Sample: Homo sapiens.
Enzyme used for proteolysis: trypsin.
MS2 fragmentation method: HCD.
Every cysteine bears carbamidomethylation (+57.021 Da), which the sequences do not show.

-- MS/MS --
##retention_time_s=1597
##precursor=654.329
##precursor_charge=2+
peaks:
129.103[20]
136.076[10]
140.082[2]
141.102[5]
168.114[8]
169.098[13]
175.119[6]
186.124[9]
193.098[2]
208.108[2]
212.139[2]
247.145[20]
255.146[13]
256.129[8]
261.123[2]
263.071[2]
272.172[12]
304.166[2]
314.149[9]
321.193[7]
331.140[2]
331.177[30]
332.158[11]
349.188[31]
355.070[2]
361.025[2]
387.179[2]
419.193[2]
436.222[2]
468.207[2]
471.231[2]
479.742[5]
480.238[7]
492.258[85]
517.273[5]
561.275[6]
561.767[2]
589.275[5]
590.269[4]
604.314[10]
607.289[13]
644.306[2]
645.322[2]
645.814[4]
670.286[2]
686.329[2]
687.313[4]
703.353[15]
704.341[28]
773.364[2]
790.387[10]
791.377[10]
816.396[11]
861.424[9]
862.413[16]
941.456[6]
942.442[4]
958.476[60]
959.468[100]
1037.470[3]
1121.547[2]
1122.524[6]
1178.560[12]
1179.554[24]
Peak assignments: 175.119 is y1, 272.172 is y2, 492.258 is y4, 607.289 is y5, 704.341 is y6, 791.377 is y7, 862.413 is y8, 959.468 is y9, 480.238 is y9++, 1122.524 is y10, 561.767 is y10++, 1179.554 is y11, 590.269 is y11++, 186.124 is b2, 349.188 is b3, 517.273 is b5, 604.314 is b6, 816.396 is b8, 255.146 is y2-NH3, 687.313 is y6-NH3, 773.364 is y7-H2O, 387.179 is y7-H2O++, 941.456 is y9-H2O, 942.442 is y9-NH3, 471.231 is y9-H2O++, 168.114 is b2-H2O, 169.098 is b2-NH3, 331.177 is b3-H2O, 332.158 is b3-NH3, 321.193 is a3, 645.322 is precursor-H2O++, 645.814 is precursor-NH3++, 256.129 is internal PAS, 261.123 is internal YP, 419.193 is internal YPAS, 136.076 is imm. Y
Assignment: KGYPASPN(+0.98)GYPR [probable, 90%]
PTMs: deamidation on N8
Chemical formula: C59H86N16O18
Share of listed intensity explained: 71%
Bond coverage: 10 of 11
Species: Homo sapiens
Neutral mass: 1306.643 Da
Stretches of unproven order: G9-Y10